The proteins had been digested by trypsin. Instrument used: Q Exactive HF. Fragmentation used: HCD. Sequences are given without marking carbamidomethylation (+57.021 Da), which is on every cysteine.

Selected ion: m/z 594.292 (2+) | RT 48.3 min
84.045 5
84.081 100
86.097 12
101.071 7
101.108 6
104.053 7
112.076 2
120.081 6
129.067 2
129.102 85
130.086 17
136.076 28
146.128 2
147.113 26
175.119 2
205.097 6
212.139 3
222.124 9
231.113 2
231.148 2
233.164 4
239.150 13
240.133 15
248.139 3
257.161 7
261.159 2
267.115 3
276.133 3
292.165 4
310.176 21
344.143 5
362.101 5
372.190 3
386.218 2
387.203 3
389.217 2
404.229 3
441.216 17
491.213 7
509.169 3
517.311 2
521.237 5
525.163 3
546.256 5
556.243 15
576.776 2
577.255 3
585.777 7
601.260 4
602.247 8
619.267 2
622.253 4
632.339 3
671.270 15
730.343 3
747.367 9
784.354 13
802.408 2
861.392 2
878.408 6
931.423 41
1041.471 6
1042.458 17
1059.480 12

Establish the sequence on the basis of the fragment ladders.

The precursor has m/z 594.292 and charge 2+, which gives a neutral mass of 1186.569 Da.

Beginning at water plus a proton (19.018), read the y ions from the C-terminus:
y1 147.113: +128.095 = K
y2 310.176: +163.063 = Y
y3 441.216: +131.040 = M
y4 556.243: +115.027 = D
y5 671.270: +115.027 = D
y6 784.354: +113.084 = L/I
y7 931.423: +147.069 = F
y8 1059.480: +128.057 = Q
From the end of the y ladder to the whole peptide (MH+): 128.10 = K

The b ions, taken from the N-terminus, build up from a proton (1.007):
b2 257.161: +256.154 = a mass that would fit K + Q
b3 404.229: +147.068 = F
b4 517.311: +113.082 = L/I
b5 632.339: +115.028 = D
b6 747.367: +115.028 = D
b7 878.408: +131.041 = M
b8 1041.471: +163.063 = Y
Spacing between the final b ion and MH+ minus water: 128.10 = K

KQFIDDMYK is the matched peptide, and its calculated mass is 1186.569 Da. The masses do not tell L from I, so that choice is not read from the ladders.

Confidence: 99%
Annotated peaks: 84.045 is imm Q-NH3, 84.081 is imm K-NH3, 86.097 is imm L/I, 101.071 is imm Q, 101.108 is a1, 104.053 is imm M, 120.081 is imm F, 129.102 is y1-H2O, 130.086 is y1-NH3, 136.076 is imm Y, 147.113 is y1, 233.164 is internal FI-CO, 239.150 is b2-H2O, 240.133 is b2-NH3, 248.139 is internal QF-CO, 257.161 is b2, 261.159 is internal FI, 276.133 is internal QF, 292.165 is y2-H2O, 310.176 is y2, 344.143 is internal IDD, 362.101 is internal DDM, 386.218 is b3-H2O, 387.203 is b3-NH3, 389.217 is internal QFI, 404.229 is b3, 441.216 is y3, 491.213 is internal FIDD, 517.311 is b4, 521.237 is b8²⁺, 525.163 is internal DDMY, 556.243 is y4, 585.777 is precursor-NH3²⁺, 632.339 is b5, 671.270 is y5, 730.343 is b6-NH3, 747.367 is b6, 784.354 is y6, 878.408 is b7, 931.423 is y7, 1041.471 is b8, 1042.458 is y8-NH3, 1059.480 is y8